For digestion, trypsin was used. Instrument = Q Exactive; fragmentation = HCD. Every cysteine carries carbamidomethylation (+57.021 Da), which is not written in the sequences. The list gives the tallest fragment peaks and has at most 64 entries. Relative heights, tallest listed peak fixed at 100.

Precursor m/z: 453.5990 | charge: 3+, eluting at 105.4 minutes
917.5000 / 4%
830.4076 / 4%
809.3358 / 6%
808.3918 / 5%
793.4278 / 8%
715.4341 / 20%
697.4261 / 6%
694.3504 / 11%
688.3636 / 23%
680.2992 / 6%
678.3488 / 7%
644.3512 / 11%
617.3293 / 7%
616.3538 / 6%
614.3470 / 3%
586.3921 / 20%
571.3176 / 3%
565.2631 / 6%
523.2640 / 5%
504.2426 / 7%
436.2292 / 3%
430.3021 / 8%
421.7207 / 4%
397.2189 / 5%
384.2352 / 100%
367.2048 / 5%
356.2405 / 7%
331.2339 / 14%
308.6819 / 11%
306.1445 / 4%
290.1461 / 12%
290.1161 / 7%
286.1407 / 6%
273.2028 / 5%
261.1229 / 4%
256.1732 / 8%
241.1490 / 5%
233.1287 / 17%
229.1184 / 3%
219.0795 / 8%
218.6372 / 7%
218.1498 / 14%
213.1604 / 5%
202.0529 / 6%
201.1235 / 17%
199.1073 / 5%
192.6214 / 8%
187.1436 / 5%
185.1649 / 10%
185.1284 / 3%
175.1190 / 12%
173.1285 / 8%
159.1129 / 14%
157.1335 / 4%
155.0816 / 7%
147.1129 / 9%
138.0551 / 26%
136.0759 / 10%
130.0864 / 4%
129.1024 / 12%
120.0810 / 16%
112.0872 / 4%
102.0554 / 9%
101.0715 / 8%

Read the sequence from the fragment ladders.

Precursor m/z = 453.5990, charge = 3+, neutral mass = 1357.775 Da.

Reading from the C-terminal end, the y series starts at water plus a proton (19.018):
y1 147.1129: +128.0951 = K
y2 218.1498: +71.0369 = A
y3 331.2339: +113.0841 = L/I
y4 430.3021: +99.0682 = V
y 586.3921: +156.0900 = a gap that fits R, or G + V (order open)
y 715.4341: +129.0420 = E
Last y ion to MH+: 643.35 = a gap (residues unknown)

b series (read from the N-terminus; start 1.007, a proton):
b2 256.1732: +255.1659 = a gap that fits R + V (order open)
b3 384.2352: +128.0620 = Q
b5 644.3512: +260.1160 = a gap that fits L/I + M(+15.99), or P + Y (order open)
b7 830.4076: +186.0564 = a gap that fits A + D, or E + G (order open)

From b 830.4076, y 586.3921 and the neutral mass: 57.01 = G
From b 830.4076, y 430.3021 and the neutral mass: 99.08 = V

Partial sequence: (255.1659 Da)Q(260.1160 Da)EGVVLAK. L stands for leucine or isoleucine, which have the same mass.

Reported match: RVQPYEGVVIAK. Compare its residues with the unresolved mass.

RV weighs 255.170, for the gap of 255.1659.
PY weighs 260.116, for the gap of 260.1160.
Total: 1357.772 Da calculated, 1357.775 Da from the precursor.

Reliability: 99%
Interpreted peaks: 101.0715 (Imm-Q) | 102.0554 (Imm-E) | 112.0872 (Imm-R-NH3) | 120.0810 (b2-NH3²⁺) | 129.1024 (y1-H2O) | 130.0864 (y1-NH3) | 136.0759 (Imm-Y) | 147.1129 (y1) | 157.1335 (internal-IA-CO) | 185.1284 (internal-IA) | 185.1649 (internal-VI-CO) | 192.6214 (b3²⁺) | 201.1235 (y2-NH3) | 213.1604 (internal-VI) | 218.1498 (y2) | 233.1287 (internal-PY-CO) | 241.1490 (b4²⁺) | 256.1732 (b2) | 261.1229 (internal-PY) | 286.1407 (internal-EGV) | 331.2339 (y3) | 356.2405 (a3) | 367.2048 (b3-NH3) | 384.2352 (b3) | 430.3021 (y4) | 571.3176 (b10²⁺) | 586.3921 (y6) | 616.3538 (a5) | 644.3512 (b5) | 697.4261 (y7-H2O) | 715.4341 (y7) | 830.4076 (b7)